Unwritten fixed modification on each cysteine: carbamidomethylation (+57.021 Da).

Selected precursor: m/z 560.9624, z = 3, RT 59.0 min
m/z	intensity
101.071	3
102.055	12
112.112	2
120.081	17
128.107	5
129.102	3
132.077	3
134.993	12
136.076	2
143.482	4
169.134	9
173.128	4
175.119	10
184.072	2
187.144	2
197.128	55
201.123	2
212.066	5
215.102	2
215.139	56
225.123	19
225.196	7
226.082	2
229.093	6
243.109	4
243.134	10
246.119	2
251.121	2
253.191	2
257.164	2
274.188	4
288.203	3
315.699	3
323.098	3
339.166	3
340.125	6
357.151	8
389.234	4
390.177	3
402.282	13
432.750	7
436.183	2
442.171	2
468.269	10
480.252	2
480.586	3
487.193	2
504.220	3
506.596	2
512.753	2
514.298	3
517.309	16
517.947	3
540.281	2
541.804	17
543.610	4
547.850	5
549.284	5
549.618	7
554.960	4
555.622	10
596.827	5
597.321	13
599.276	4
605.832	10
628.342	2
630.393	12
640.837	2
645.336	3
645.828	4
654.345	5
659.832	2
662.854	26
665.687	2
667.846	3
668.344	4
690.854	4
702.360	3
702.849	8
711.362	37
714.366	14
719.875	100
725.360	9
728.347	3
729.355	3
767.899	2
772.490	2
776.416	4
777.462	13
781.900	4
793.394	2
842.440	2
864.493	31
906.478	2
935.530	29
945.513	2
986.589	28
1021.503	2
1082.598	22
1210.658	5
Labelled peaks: 175.119 y1 +R, 274.188 y2 +V, 402.282 y3 +K, 517.309 y4 +D, 630.393 y5 +I, 315.699 y5^2, 777.462 y6 +F, 389.234 y6^2, 864.493 y7 +S, 432.750 y7^2, 935.530 y8 +A, 468.269 y8^2, 1082.598 y9 +F, 541.804 y9^2, 1210.658 y10 +Q, 605.832 y10^2, 662.854 y11^2 +N, 719.875 y12^2 +N, 480.252 y12^3, 776.416 y13^2 +L, 517.947 y13^3, 243.134 b2 +[Acetyl]-SL, 599.276 b5 +NNQ, 596.827 y10-H2O^2, 597.321 y10-NH3^2, 654.345 y11-NH3^2, 711.362 y12-NH3^2, 767.899 y13-NH3^2, 225.123 b2-H2O, 339.166 b3-H2O, 102.055 a1, 215.139 a2, 554.960 parent-H2O^3, 229.093 NN internal, 243.109 NQ internal, 357.151 NNQ internal, 390.177 NQF internal, 504.220 NNQF internal, 101.071 imm(Q), 120.081 imm(F), 480.586 y12^3+i
Ranking:
#1 [Acetyl]-SLNNQFASFIDKVR, good, 85%
Mods: acetylation on the N-terminus
Elemental formula: C75H117N21O23
Precursor error: +1.3 ppm
Source protein: Keratin, type II cytoskeletal 1 (KRT1, P04264)
Organism: Homo sapiens
Stretches of unproven order: none

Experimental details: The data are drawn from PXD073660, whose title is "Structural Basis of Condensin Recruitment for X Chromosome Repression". Organism(s): Caenorhabditis elegans. Cleavage enzyme: trypsin. The instrument was Orbitrap Ascend.